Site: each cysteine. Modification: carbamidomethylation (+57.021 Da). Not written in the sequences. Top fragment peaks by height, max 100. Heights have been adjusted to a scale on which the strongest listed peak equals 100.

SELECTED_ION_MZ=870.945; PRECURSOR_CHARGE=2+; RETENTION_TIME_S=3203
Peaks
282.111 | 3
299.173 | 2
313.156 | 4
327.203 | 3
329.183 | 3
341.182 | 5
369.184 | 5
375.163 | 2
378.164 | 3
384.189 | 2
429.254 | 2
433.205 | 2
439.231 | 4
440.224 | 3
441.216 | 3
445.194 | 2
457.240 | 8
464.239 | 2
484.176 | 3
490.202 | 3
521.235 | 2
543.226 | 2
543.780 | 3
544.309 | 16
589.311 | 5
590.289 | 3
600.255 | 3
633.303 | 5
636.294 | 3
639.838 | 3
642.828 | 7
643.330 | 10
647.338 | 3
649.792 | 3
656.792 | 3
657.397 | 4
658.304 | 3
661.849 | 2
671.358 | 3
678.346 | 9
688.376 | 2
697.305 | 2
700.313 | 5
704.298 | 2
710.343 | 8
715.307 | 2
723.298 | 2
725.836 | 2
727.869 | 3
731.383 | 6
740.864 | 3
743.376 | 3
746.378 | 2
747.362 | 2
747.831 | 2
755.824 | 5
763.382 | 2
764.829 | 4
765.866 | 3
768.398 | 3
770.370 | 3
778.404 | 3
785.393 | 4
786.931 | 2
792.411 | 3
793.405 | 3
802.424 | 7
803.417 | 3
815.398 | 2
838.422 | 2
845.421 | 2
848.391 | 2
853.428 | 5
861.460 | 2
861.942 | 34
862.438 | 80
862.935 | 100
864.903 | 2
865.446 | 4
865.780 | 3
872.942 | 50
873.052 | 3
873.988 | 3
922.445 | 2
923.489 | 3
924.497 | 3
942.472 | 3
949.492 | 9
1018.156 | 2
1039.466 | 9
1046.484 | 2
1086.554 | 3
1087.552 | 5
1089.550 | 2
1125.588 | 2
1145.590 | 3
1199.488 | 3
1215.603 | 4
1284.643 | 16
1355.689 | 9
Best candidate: QGTVAPTHFNVIWDR [99%]
Mods: none | Chemical formula: C79H117N23O22 | Intensity explained: 53% | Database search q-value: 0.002 | Observed mass: 1739.875 Da
Fragment matches: {"327.203": "NVI internal", "329.183": "GTVA internal", "369.184": "b4-17", "439.231": "b5-18", "457.240": "b5", "543.780": "y8^2+", "589.311": "y4", "642.828": "y10^2+", "643.330": "y10^2+ iso1", "671.358": "y5-17", "678.346": "y11^2+", "688.376": "y5", "778.404": "y13^2+", "785.393": "y6-17", "792.411": "b8", "802.424": "y6", "861.942": "precursor-18^2+", "862.438": "precursor-17^2+", "862.935": "precursor-17^2+ iso1", "922.445": "b9-17", "949.492": "y7", "1086.554": "y8", "1284.643": "y10", "1355.689": "y11"}

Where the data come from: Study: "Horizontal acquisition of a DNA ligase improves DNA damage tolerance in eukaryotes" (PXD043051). The material is from Adineta vaga. Experimental condition: material: whole animal soluble protein extract. Enzyme: trypsin. Source instrument: timsTOF Pro.